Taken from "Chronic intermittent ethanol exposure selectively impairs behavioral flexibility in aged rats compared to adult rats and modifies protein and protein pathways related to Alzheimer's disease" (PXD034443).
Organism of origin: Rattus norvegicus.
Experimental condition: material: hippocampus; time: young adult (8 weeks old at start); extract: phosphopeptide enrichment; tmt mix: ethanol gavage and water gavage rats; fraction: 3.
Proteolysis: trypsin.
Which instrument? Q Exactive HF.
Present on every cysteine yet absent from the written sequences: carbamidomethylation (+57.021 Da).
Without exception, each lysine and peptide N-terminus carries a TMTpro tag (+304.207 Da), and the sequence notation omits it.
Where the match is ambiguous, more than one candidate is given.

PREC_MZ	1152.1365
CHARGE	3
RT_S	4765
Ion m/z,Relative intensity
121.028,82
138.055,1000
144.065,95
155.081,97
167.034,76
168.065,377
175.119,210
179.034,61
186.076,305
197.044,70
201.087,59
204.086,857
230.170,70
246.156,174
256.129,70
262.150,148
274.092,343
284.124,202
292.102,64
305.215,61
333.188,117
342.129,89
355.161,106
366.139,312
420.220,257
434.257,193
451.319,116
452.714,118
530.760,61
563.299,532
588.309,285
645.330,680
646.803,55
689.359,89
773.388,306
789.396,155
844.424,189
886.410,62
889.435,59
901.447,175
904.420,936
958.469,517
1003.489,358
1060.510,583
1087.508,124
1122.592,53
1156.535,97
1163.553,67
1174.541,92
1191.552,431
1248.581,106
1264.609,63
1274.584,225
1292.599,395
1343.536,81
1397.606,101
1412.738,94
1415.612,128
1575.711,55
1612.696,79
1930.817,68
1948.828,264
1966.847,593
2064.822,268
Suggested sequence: EEPEDVGMTPGEAS(+79.97)QGS(+79.97)DSEGGAQGPASASR - 0.60 or EEPEDVGMTPGEAS(+79.97)QGSDS(+79.97)EGGAQGPASASR - 0.35
The site of the modification is ambiguous.
From protein: (E3-independent) E2 ubiquitin-conjugating enzyme (Ube2o, A0A8I6A0W6)
Matched peaks for the first candidate: 155.081 internal PG | 175.119 y1 | 201.087 internal EA | 256.129 internal TPG | 262.150 y2 | 284.124 internal PGE | 305.215 intact tag | 333.188 y3 | 342.129 internal PED | 355.161 internal PGEA | 420.220 y4 | 434.257 b1 | 563.299 b2 | 588.309 y6 | 645.330 y7 | 773.388 y8 | 789.396 b4 | 844.424 y9 | 886.410 b5-H2O | 901.447 y10 | 904.420 b5 | 958.469 y11 | 1003.489 b6 | 1060.510 b7 | 1087.508 y12 | 1156.535 y13-H2O | 1163.553 a8 | 1174.541 y13 | 1191.552 b8 | 1264.609 a9 | 1274.584 b9-H2O | 1292.599 b9 | 1415.612 y16-H3PO4 | 1575.711 b12 | 2064.822 y22-H3PO4